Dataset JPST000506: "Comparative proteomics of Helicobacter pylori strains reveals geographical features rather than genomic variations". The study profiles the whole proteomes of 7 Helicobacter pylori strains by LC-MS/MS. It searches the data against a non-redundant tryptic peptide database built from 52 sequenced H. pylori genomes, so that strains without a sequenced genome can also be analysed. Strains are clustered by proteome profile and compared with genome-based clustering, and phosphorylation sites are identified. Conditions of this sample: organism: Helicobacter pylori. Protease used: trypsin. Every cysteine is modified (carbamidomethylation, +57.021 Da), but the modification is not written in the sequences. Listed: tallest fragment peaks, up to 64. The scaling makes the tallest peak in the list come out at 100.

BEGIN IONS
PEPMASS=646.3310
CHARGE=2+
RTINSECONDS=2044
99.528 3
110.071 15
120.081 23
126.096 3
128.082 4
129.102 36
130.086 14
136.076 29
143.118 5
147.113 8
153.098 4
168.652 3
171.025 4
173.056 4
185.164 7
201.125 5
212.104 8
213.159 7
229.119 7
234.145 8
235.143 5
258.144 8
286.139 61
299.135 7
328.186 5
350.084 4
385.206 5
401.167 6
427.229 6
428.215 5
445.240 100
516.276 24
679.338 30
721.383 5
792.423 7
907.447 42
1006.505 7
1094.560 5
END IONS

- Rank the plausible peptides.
  GDIVDIYAPNSK (near certain)

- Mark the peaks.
  - y(1), 147.11
- y(2), 234.15
- y(4), 445.24
- y(5), 516.28
- y(6), 679.34
- y(7), 792.42
- y(8), 907.45
- b(2), 173.06
- b(3), 286.14
- b(4), 385.21
- y(1)-H2O, 129.10
- y(1)-NH3, 130.09
- y(4)-H2O, 427.23
- y(4)-NH3, 428.22
- a(3), 258.14
- int IV-CO, 185.16
- int DI-CO, 201.13
- int PN, 212.10
- int IV, 213.16
- int DI, 229.12
- int PNS, 299.14
- int DIV, 328.19
- imm. Y, 136.08

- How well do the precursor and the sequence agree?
  By calculation the m/z is 646.3301, which means an error of +1.4 ppm.

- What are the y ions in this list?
  y1, y2, y4, y5, y6, y7 and y8.